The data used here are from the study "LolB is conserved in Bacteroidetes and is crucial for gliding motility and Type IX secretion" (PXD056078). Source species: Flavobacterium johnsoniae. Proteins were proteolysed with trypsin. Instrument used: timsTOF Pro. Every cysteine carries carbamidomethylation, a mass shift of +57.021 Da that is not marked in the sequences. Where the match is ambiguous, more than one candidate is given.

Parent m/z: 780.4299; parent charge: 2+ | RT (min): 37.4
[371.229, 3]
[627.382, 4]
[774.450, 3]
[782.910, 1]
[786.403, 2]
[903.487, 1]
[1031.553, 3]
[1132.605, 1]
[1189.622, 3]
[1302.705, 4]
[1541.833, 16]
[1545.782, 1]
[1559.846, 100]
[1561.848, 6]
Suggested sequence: EKLGTQEFPEILR (0.99)
Chemical formula: C70H114N18O22 | Monoisotopic mass: 1558.8355 Da | Error: +6.2 ppm | Explained intensity: 84% | Cleavages seen: 7 of 12 | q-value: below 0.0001 | Residues the ladder does not order: E1-K2, P9-R13
Peak assignments: y5 627.382, y6 774.450, y7 903.487, y8 1031.553, y9 1132.605, y10 1189.622, y11 1302.705, b3 371.229, b7 786.403, parent 1559.846